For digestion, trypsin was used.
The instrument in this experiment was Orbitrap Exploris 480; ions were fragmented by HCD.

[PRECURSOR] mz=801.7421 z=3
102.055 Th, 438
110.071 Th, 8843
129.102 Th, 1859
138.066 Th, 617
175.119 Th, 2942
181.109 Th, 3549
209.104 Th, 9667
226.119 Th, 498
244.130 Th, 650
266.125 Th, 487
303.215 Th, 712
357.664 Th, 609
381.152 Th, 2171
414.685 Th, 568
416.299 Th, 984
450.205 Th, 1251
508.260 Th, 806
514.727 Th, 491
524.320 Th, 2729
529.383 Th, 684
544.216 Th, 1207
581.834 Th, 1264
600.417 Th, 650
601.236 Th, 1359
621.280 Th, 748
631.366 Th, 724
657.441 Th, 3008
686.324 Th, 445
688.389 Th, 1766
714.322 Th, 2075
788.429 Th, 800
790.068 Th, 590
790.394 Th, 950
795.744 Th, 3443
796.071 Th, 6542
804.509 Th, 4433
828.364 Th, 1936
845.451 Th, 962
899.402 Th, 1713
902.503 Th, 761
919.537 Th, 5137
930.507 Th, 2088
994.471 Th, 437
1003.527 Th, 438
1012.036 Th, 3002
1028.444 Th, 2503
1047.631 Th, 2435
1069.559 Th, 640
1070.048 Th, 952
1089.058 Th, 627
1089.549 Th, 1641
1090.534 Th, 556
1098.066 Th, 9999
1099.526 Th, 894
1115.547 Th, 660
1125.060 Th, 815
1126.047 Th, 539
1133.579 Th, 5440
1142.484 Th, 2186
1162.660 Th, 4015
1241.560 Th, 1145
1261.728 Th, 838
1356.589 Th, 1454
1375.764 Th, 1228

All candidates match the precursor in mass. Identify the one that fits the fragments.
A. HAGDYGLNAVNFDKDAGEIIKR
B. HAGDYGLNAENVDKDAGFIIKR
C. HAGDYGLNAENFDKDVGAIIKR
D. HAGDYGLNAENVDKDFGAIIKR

Pick D, HAGDYGLNAENVDKDFGAIIKR. Matches among the b and y ions: 23 for A, 39 for B, 32 for C and 41 for D.

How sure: very high
What each peak is:
  1098.066 y20++
  209.104 b2
  110.071 Imm-H
  796.071 precursor-NH3+++
  1133.579 y21++
  919.537 y8
  804.509 y7
  1162.660 y10
  181.109 a2
  795.744 precursor-H2O+++
  657.441 y6
  1012.036 y18++
  175.119 y1
  524.320 y9++
  1028.444 b10
  1047.631 y9
  1142.484 b11
  381.152 b4
  930.507 y17++
  714.322 b7
  828.364 b8
  688.389 y12++
  899.402 b9
  1089.549 y20-NH3++
  1356.589 b13
  601.236 b6
  581.834 y10++
  450.205 b9++
  1375.764 y12
  544.216 b5
  1241.560 b12
  416.299 y3
  845.451 y15++
  1261.728 y11
  1125.060 y21-NH3++
  788.429 y14++
  902.503 y8-NH3
  621.280 b12++
  631.366 y11++
  303.215 y2
  529.383 y4
  244.130 internal-DK
  600.417 y5
  1069.559 y19++
  1089.058 y20-H2O++
  357.664 b7++
  414.685 b8++
  514.727 b10++
  266.125 b3
  686.324 a7
  102.055 Imm-E
  1003.527 y18-NH3++
  994.471 b19++